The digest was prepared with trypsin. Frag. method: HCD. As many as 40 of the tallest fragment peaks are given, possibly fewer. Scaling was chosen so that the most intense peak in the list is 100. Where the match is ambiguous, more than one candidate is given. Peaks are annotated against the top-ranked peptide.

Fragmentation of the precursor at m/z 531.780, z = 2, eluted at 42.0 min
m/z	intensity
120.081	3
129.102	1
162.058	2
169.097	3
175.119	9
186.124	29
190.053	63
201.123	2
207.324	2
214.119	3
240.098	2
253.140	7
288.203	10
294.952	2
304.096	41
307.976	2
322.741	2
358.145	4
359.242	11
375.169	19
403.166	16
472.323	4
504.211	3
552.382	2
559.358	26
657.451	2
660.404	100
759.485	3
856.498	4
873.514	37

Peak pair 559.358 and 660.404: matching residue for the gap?
The match is threonine (T): gap 101.046, residue mass 101.048.

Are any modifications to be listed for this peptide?
Yes; acetylation on the N-terminus and oxidation on M1.

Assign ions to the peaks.
175.119 y1, 288.203 y2, 359.242 y3, 472.323 y4, 559.358 y5, 660.404 y6, 873.514 y8, 190.053 b1, 304.096 b2, 403.166 b3, 504.211 b4, 856.498 y8-17, 240.098 b2-64, 162.058 a1, 375.169 a3, 186.124 internal NV-28, 201.123 internal VT, 214.119 internal NV

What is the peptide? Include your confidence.
* (+42.01)-M(+15.99)NVTSIALR | fairly confident

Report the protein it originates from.
RecQ-mediated genome instability protein 1 (RMI1, Q9H9A7), residues 1 to 9.

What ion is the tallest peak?
What appears at m/z 660.404 is y6, namely the last 6 residues (TSIALR), charge 1+.

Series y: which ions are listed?
y1, y2, y3, y4, y5, y6 and y8.

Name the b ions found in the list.
b1, b2, b3 and b4.